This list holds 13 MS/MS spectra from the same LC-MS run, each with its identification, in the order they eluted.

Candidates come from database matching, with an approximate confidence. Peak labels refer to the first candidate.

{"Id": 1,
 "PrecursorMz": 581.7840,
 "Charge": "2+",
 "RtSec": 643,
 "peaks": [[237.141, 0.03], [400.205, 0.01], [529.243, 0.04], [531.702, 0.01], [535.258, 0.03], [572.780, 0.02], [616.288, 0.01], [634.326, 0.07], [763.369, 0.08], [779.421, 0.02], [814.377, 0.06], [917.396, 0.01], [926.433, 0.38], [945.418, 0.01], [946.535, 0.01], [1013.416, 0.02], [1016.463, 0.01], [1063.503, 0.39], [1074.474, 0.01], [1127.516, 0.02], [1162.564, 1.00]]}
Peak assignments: 529.243 b4, 535.258 y5, 572.780 parent-H2O 2+, 634.326 y6, 763.369 y7, 814.377 b7, 926.433 y8, 945.418 b8, 1016.463 b9, 1162.564 parent
Interpretation: VHYEVGEMAK
Certainty: very high
Lower-ranked matches: n/a
Modified residues: none
Error: +4.0 ppm
Order taken from the database: V1-H2, G6-E7

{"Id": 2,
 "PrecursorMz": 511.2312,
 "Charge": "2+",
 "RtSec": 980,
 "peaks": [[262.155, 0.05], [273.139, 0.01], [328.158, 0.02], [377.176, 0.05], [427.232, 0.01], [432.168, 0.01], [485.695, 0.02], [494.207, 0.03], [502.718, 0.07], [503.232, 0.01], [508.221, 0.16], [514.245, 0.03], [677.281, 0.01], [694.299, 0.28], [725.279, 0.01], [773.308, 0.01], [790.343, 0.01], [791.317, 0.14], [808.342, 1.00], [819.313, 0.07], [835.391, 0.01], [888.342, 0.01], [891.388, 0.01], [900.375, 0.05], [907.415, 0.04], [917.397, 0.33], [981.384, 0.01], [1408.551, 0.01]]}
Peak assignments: 262.155 y2, 328.158 b3, 377.176 y3, 432.168 int(NWM), 502.718 parent-NH3 2+, 508.221 y4, 514.245 b4, 677.281 y5-NH3, 694.299 y5, 790.343 y6-H2O, 791.317 y6-NH3, 808.342 y6, 907.415 y7
Interpretation: NVNWMDSR
Certainty: very high
Lower-ranked matches: n/a
Modified residues: none
Error: +3.1 ppm
Order taken from the database: S7-R8

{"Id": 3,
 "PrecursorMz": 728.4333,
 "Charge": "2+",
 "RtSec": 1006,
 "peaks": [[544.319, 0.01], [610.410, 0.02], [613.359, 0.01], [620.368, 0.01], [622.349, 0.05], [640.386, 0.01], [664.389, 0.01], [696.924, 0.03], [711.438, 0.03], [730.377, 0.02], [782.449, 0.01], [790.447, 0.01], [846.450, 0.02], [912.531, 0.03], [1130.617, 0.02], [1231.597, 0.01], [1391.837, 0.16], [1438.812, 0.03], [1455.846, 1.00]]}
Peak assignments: 544.319 b5, 610.410 y5, 622.349 y11 2+, 711.438 y6, 782.449 b8-CH4SO, 846.450 b8, 912.531 y8, 1130.617 y10, 1455.846 parent
Interpretation: LVIM(ox)ASNTPPLRK
Certainty: high
Lower-ranked matches: n/a
Modified residues: oxidation on M4
Error: +16.6 ppm
Order taken from the database: L1-V2, M4-A5, S6-N7, P9-K13

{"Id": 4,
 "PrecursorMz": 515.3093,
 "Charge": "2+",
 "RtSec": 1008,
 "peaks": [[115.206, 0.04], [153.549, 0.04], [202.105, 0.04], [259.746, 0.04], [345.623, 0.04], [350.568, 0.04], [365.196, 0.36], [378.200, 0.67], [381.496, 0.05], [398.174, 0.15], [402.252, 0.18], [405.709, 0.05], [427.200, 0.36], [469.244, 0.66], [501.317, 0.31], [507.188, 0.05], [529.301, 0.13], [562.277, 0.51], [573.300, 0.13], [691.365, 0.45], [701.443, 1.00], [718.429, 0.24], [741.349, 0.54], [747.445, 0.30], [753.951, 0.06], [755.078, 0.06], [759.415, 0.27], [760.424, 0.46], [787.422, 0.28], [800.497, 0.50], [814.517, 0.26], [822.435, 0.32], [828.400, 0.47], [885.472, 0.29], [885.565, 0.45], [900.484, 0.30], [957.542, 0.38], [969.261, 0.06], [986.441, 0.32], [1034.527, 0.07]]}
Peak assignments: 402.252 y3, 501.317 y4, 529.301 b6, 701.443 y6, 814.517 y7, 885.565 y8
Interpretation: SGAITVVVQR
Certainty: very high
Lower-ranked matches: n/a
Modified residues: none
Error: +6.0 ppm
Order taken from the database: S1-G2, T5-V6, V8-R10

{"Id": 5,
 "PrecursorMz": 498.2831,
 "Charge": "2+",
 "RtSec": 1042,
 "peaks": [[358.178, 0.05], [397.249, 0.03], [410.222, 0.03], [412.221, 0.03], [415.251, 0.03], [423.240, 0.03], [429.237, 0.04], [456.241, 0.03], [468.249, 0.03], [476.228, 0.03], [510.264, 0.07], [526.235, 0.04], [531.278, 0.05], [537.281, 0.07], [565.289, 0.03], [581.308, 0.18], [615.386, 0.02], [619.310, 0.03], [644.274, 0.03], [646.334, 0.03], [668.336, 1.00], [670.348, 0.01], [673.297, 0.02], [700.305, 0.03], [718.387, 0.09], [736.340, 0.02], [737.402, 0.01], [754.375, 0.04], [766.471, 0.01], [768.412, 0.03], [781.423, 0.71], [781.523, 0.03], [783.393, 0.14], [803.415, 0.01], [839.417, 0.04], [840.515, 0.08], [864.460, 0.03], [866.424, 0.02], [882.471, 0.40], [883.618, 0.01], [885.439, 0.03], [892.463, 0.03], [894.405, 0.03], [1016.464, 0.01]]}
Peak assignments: 397.249 b4-H2O, 415.251 b4, 510.264 y4, 581.308 y5, 668.336 y6, 781.423 y7, 803.415 b8-H2O, 864.460 y8-H2O, 882.471 y8
Interpretation: ITLSATYAR
Certainty: very high
Lower-ranked matches: n/a
Modified residues: none
Error: +6.9 ppm
Order taken from the database: T6-R9

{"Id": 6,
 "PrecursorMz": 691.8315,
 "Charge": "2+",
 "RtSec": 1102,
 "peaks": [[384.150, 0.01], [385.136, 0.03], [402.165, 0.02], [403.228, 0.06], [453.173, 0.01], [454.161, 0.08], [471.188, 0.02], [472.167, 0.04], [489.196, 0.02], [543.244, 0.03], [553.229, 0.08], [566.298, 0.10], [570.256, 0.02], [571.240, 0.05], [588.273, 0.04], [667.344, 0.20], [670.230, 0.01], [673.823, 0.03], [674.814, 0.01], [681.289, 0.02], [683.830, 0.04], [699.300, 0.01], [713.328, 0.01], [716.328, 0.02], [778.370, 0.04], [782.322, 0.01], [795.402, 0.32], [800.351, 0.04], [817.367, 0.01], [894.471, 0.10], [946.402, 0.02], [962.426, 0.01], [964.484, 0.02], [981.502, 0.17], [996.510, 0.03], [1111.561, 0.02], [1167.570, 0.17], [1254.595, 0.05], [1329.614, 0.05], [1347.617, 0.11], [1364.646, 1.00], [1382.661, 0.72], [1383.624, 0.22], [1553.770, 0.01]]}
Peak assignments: 384.150 b4-H2O, 385.136 b4-NH3, 402.165 b4, 403.228 y3, 471.188 b5-H2O, 472.167 b5-NH3, 489.196 b5, 566.298 y4, 570.256 b6-H2O, 571.240 b6-NH3, 588.273 b6, 667.344 y5, 699.300 b7-NH3, 716.328 b7, 778.370 y6-NH3, 795.402 y6, 800.351 b8-NH3, 817.367 b8, 894.471 y7, 962.426 b9-H2O, 964.484 y8-NH3, 981.502 y8, 1167.570 y10, 1254.595 y11, 1382.661 parent
Interpretation: QSGESVQTYLDR
Certainty: very high
Lower-ranked matches: n/a
Modified residues: none
Error: +0.8 ppm
Order taken from the database: G3-E4, L10-R12

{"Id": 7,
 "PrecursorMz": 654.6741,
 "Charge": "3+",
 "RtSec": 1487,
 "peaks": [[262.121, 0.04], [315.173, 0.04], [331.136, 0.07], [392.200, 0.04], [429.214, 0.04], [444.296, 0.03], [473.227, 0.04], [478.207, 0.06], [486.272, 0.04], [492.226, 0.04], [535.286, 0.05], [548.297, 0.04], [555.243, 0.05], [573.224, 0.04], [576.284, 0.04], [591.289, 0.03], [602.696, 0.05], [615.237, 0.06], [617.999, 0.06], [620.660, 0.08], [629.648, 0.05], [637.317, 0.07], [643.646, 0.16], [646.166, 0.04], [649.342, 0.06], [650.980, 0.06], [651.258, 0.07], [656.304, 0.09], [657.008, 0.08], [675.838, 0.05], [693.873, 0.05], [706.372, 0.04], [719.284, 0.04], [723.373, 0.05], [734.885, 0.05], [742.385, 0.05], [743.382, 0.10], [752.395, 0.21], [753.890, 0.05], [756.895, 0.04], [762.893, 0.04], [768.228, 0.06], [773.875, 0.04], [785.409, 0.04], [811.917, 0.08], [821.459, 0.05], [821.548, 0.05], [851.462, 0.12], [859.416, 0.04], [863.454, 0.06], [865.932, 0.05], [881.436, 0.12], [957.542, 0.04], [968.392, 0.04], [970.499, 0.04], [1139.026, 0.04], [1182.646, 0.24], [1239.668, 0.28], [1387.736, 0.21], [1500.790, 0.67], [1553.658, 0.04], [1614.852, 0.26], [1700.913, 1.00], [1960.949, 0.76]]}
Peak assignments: 262.121 b2, 331.136 b3-H2O, 444.296 y4, 576.284 b5, 693.873 y13 2+, 742.385 y14-NH3 2+, 859.416 b8-H2O, 957.542 y9, 1182.646 y11, 1239.668 y12, 1500.790 y14, 1700.913 y16
Interpretation: NFSINFGPQHPAAHGVLR
Certainty: high
Lower-ranked matches: n/a
Modified residues: none
Error: -0.8 ppm
Order taken from the database: N1-F2, S3-I4, P8-Q9, H10-H14, G15-R18

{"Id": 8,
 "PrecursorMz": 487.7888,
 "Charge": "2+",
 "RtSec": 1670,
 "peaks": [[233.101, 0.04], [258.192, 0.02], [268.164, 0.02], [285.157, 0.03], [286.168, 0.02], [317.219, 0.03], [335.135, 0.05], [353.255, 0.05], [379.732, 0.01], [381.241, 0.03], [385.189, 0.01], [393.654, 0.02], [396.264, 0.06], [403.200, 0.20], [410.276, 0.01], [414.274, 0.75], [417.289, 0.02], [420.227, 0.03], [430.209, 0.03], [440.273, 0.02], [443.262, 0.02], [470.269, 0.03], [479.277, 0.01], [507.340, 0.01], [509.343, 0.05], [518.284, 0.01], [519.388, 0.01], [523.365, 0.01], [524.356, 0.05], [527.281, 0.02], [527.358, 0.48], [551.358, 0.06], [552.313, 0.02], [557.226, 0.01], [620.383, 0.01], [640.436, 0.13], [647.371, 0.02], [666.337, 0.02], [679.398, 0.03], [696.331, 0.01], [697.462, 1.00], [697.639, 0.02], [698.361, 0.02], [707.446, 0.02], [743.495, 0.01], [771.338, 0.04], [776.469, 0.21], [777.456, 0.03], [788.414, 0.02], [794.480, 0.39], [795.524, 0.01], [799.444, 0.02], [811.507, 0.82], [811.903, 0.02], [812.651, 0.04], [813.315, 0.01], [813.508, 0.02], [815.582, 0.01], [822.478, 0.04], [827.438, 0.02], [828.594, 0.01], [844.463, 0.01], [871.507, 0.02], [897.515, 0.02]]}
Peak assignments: 268.164 int(LPG), 285.157 int(NGL), 317.219 y3, 335.135 b3, 396.264 y4-H2O, 414.274 y4, 430.209 b4-H2O, 479.277 parent-NH3 2+, 527.358 y5, 640.436 y6, 697.462 y7, 698.361 b7-NH3, 794.480 y8-NH3, 811.507 y8
Interpretation: YNGLLPGLK
Certainty: very high
Lower-ranked matches: n/a
Modified residues: none
Error: +3.5 ppm
Order taken from the database: G7-K9

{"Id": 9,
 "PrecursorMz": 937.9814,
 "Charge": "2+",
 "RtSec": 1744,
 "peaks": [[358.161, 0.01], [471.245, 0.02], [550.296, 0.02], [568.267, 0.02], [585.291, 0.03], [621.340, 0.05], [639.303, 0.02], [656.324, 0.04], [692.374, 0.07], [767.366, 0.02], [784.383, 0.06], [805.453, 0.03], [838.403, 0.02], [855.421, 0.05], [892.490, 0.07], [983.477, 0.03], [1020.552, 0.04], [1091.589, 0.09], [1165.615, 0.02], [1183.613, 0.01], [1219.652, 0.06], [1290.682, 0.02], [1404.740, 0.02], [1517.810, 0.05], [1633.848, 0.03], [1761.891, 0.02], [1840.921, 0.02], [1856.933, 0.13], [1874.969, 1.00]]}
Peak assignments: 358.161 b3, 471.245 b4, 550.296 y4, 568.267 b5-NH3, 585.291 b5, 621.340 y5, 639.303 b6-NH3, 656.324 b6, 692.374 y6, 767.366 b7-NH3, 784.383 b7, 805.453 y7, 838.403 b8-NH3, 855.421 b8, 892.490 y8, 983.477 b9, 1020.552 y9, 1091.589 y10, 1183.613 b11, 1219.652 y11, 1290.682 y12, 1404.740 y13, 1517.810 y14, 1761.891 y16, 1874.969 parent
Interpretation: IEDLNAQAQSLAAQQFK
Certainty: very high
Lower-ranked matches: n/a
Modified residues: none
Error: -2.7 ppm
Order taken from the database: E2-D3, Q14-K17

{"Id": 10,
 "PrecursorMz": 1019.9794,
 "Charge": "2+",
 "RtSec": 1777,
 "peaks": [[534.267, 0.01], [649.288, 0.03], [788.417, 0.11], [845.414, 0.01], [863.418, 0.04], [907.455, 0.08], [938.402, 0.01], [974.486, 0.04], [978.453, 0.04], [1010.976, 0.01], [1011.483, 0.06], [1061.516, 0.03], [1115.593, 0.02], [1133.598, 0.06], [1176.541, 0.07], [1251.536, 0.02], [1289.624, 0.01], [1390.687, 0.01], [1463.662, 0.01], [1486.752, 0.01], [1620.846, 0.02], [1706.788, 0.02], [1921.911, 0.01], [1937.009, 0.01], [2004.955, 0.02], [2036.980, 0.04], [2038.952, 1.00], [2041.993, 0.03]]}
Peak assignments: 649.288 b6, 788.417 y7, 845.414 b8-H2O, 863.418 b8, 974.486 y9, 978.453 b9, 1010.976 parent-H2O 2+, 1011.483 parent-NH3 2+, 1061.516 y10, 1176.541 y11, 1251.536 b12, 1289.624 y12, 1390.687 y13, 1706.788 y16-NH3, 2038.952 parent
Interpretation: LSDAFDTLDSGEPNESTLK
Certainty: high
Lower-ranked matches: n/a
Modified residues: none
Error: +3.1 ppm
Order taken from the database: L1-D6, G11-E12, P13-K19

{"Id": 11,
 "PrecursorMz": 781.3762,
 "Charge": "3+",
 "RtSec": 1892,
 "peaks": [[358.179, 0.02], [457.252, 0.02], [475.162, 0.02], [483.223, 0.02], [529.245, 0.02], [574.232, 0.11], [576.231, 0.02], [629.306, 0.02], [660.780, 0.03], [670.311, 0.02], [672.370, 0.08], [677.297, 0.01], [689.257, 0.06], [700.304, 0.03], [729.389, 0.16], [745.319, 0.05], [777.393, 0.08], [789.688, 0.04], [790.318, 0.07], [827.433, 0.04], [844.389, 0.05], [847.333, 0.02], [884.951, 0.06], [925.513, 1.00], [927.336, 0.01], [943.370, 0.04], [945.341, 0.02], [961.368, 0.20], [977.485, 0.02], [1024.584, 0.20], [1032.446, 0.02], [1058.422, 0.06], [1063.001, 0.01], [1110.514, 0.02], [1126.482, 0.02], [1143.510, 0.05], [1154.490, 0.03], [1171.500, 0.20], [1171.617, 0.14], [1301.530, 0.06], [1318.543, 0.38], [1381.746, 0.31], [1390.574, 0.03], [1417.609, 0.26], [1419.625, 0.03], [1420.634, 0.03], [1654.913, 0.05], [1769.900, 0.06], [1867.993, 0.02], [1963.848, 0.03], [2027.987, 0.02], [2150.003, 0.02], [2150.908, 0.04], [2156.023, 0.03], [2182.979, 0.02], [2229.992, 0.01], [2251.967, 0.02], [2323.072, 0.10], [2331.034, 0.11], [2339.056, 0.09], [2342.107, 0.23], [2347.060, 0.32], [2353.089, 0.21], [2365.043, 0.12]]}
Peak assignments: 358.179 int(PIM(ox)), 457.252 int(PIM(ox)V), 475.162 b4, 574.232 b5, 672.370 y6, 689.257 b6, 729.389 y7, 827.433 y16 2+, 847.333 b8, 884.951 y17 2+, 925.513 y9, 943.370 b9-H2O, 961.368 b9, 1024.584 y10, 1058.422 b10, 1143.510 a11, 1154.490 b11-NH3, 1171.500 b11, 1171.617 y11, 1301.530 b12-NH3, 1318.543 b12, 1381.746 y13, 1417.609 b13, 2027.987 y19, 2150.003 b21-H2O, 2342.107 parent
Interpretation: GQEC(cam)VDTGNPIM(ox)VPVGPETLGR
Certainty: very high
Lower-ranked matches: n/a
Modified residues: carbamidomethylation on C4 and oxidation on M12
Error: +1.1 ppm
Order taken from the database: G1-E3, T7-G8, P14-V15, P17-R22

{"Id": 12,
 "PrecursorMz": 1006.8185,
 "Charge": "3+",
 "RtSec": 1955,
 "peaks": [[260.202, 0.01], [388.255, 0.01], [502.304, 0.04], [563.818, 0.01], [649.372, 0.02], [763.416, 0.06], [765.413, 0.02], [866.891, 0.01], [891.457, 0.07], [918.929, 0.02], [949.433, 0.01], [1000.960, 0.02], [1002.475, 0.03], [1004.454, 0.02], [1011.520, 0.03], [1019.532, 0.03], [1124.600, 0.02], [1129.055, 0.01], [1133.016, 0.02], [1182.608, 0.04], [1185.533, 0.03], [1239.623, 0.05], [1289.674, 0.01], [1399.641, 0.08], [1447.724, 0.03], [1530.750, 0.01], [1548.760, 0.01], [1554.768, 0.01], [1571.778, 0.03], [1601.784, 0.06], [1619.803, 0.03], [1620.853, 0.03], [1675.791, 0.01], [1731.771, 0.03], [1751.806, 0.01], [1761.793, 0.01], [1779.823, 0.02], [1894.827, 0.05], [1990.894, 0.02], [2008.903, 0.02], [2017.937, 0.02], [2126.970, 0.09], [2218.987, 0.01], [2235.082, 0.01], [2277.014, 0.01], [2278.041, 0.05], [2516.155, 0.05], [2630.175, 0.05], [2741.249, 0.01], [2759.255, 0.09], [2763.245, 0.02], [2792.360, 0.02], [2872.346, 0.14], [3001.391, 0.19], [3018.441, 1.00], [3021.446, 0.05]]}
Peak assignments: 260.202 y2, 388.255 y3, 502.304 y4, 649.372 y5, 763.416 y6, 891.457 y7, 918.929 b16 2+, 1004.454 y16 2+, 1011.520 b9, 1019.532 y8, 1124.600 b10, 1182.608 y9, 1185.533 b20 2+, 1239.623 y10, 1399.641 y11, 1447.724 b12, 1530.750 b13-H2O, 1548.760 b13, 1601.784 b14-H2O, 1619.803 b14, 1731.771 y14, 1761.793 b15-H2O, 1779.823 b15, 1894.827 y15, 1990.894 y16-NH3, 2235.082 y18, 2741.249 b23-H2O, 2759.255 b23, 2872.346 b24, 3018.441 parent
Interpretation: NIADDRVNILYC(cam)TAC(cam)GYQQNFNQIK
Certainty: very high
Lower-ranked matches: n/a
Modified residues: carbamidomethylation on C12 and carbamidomethylation on C15
Error: +7.1 ppm
Order taken from the database: N1-V7, N8-I9

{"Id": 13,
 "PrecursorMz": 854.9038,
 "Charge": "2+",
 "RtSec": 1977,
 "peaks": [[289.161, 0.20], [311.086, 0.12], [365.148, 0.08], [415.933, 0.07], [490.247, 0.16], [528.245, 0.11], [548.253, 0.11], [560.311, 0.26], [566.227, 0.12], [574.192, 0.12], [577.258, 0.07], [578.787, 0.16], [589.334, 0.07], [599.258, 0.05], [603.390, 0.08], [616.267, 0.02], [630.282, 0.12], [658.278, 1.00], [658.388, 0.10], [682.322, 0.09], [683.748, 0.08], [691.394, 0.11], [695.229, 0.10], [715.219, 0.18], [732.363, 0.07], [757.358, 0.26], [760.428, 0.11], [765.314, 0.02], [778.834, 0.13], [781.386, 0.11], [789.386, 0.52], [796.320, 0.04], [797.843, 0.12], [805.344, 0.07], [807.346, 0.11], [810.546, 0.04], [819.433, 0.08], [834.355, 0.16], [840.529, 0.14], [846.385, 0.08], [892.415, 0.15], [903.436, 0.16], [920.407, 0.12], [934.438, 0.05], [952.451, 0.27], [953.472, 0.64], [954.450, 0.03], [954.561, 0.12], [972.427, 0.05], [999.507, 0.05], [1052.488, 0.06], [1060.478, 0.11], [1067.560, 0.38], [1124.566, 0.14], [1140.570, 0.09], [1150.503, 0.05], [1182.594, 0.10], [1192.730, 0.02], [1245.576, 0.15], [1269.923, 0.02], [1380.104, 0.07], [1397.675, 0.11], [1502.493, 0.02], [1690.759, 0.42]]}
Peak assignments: 289.161 y2, 560.311 y5, 658.278 b6, 732.363 y7, 757.358 b7, 789.386 y8, 846.385 parent-NH3 2+, 892.415 a8, 920.407 b8, 934.438 y9-H2O, 952.451 y9
Interpretation: (pyro)-QIGDNFVYGGDTAVNR
Certainty: high
Lower-ranked matches: n/a
Modified residues: cyclisation to pyroglutamate on the N-terminus
Error: +4.6 ppm
Order taken from the database: Q1-F6, G10-D11, T12-V14, N15-R16

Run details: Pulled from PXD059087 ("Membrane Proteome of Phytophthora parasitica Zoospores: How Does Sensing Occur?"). Sample species: Phytophthora nicotianae. Sample conditions: material: zoospore flagella membrane fraction; time: zoospore stage; medium: V8 liquid medium, then 2% water agar for 7 days, zoospores released in water; extract: membrane-enriched (Mem-PER), SDS-PAGE gel band in-gel tryptic digest. The protease here was trypsin. The instrument used was timsTOF Pro.